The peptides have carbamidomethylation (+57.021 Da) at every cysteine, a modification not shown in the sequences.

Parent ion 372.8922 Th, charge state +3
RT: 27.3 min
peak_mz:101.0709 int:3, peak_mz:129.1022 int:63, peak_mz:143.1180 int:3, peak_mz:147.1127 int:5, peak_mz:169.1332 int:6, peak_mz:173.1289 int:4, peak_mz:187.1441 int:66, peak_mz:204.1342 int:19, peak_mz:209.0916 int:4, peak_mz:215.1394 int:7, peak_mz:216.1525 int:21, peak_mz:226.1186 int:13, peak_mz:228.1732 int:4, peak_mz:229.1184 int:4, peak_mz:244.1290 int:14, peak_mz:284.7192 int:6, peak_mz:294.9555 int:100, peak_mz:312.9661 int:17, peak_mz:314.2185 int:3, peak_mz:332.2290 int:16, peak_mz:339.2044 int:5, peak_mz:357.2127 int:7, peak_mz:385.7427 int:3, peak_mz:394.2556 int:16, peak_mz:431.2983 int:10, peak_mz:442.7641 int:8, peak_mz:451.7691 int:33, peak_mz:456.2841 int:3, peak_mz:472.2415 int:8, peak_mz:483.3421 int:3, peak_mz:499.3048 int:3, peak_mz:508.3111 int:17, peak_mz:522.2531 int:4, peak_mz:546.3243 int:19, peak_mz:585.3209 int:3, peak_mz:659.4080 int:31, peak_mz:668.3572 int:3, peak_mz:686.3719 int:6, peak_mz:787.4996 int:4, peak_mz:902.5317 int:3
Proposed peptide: TLDKLDVKGK (confidence 0.99)
PTMs: none
Error: -0.2 ppm
Share of listed intensity explained: 69%
Cleavages seen: 9 of 9
Neutral mass: 1115.655 Da
Order not fixed by the main ion series: none
Fragment annotation: y1-18 129.1022, y1 147.1127, a2 187.1441, y2 204.1342, b2 215.1394, y4^2 216.1525, int(LD) 229.1184, int(DK) 244.1290, y3-18 314.2185, y3 332.2290, int(LDK) 357.2127, y7-17^2 385.7427, y7^2 394.2556, y4 431.2983, y8-18^2 442.7641, y8^2 451.7691, int(KLDV) 456.2841, int(DKLD) 472.2415, y9-18^2 499.3048, y9^2 508.3111, y5 546.3243, y6 659.4080, b6-18 668.3572, b6 686.3719, y7 787.4996, y8 902.5317

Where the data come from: This sample is of Homo sapiens origin. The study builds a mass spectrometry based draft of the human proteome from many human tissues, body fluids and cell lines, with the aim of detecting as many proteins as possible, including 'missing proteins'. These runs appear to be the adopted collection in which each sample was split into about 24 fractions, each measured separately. Peptide fragmentation: HCD.